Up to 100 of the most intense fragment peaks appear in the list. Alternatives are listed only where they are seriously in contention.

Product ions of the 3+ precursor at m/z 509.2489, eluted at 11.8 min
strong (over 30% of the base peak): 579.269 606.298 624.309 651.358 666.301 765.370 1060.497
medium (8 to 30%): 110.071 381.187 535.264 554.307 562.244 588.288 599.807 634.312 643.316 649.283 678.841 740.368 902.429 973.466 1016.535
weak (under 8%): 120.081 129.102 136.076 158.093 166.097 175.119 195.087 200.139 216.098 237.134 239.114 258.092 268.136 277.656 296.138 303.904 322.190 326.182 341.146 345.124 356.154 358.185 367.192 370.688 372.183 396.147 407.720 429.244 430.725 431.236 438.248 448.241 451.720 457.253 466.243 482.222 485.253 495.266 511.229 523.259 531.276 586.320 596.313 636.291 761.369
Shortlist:
1. HTNISAHVSPC(cam)FR | almost certain, 99%
Modifications: carbamidomethylation on C11
Monoisotopic mass: 1524.7256 Da
Error: -0.5 ppm
Explained intensity: 69%
Bond coverage: 10 of 12
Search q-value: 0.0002
Order not fixed by the main ion series: H1-T2, N3-I4
Annotation: 110.07 imm. H, 120.08 imm. F, 158.09 y1-NH3, 175.12 y1, 216.10 internal TN, 237.13 internal HV, 239.11 b2, 258.09 internal PC(cam), 268.14 b5-H2O^2+, 296.14 internal SAH, 322.19 y2, 345.12 internal SPC(cam), 372.18 b7-H2O^2+, 381.19 b7^2+, 430.73 b8^2+, 438.25 a4, 451.72 y7^2+, 466.24 b4, 482.22 y3, 535.26 b5-H2O, 562.24 y4-NH3, 579.27 y4, 596.31 a6, 606.30 b6-H2O, 624.31 b6, 666.30 y5, 761.37 b7, 765.37 y6, 902.43 y7, 973.47 y8, 1060.50 y9

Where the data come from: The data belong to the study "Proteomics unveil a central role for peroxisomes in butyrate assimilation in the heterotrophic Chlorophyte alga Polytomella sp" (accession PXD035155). Organism of origin: Polytomella sp. SAG 198.80. Conditions of this sample: strain: SAG 198.80; material: cells; medium: HAP medium with acetate (1 gC/L); time: exponential growth phase. enzyme=trypsin. The data come from Q Exactive HF.